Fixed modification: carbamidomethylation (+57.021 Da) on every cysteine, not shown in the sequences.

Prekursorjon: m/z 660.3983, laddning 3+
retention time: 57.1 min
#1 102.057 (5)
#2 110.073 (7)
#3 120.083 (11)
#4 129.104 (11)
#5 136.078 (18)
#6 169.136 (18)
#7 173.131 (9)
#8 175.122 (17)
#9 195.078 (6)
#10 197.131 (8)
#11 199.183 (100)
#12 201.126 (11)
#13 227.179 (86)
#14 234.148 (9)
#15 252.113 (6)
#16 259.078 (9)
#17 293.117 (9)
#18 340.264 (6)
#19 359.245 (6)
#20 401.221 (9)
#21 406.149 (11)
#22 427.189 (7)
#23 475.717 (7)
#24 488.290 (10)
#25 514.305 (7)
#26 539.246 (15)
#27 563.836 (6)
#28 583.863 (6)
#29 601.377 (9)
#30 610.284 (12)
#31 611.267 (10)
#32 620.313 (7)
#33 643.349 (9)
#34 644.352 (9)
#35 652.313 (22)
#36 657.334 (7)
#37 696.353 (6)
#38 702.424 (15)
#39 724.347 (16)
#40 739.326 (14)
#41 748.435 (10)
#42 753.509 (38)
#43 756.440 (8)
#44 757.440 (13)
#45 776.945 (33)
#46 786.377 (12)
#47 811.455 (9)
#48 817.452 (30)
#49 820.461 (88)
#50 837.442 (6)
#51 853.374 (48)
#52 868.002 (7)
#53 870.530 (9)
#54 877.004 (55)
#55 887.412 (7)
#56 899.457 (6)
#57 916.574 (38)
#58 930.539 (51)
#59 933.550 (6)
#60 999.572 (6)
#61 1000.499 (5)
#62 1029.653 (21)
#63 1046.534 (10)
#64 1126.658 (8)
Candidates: {"LLISGGGTGGHIYPALALIR": "very strong, 99%"}
PTMs: none; Calculated mass: 1978.1364 Da; Intensity explained: 53%; Cleavages seen: 11 of 19
Annotated peaks: {"175.122": "y1", "753.509": "y7", "916.574": "y8", "1029.653": "y9", "583.863": "y10^2", "748.435": "y15^2", "776.945": "y16^2", "820.461": "y17^2", "877.004": "y18^2", "933.550": "y19^2", "227.179": "b2", "340.264": "b3", "756.440": "b9", "811.455": "y17-H2O^2", "868.002": "y18-H2O^2", "199.183": "a2", "173.131": "int IS-CO", "201.126": "int IS", "252.113": "int GGH", "110.073": "imm(H)", "136.078": "imm(Y)"}
Probably mixed in: QM[+15.9949]FLEFFESK/2 at m/z 661.32, with y2 234.148, y5 657.334, y6 786.377, y7 899.457, y8 1046.534

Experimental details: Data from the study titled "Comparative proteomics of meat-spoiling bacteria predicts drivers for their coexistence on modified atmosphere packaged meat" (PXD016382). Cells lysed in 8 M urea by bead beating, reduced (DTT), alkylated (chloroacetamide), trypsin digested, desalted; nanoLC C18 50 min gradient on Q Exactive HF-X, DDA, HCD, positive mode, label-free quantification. The sample: material: bacterial cells; medium: meat simulation medium; time: exponential growth phase. Peptides were produced with trypsin as the protease. Spectra were recorded on Q Exactive HF-X using HCD fragmentation.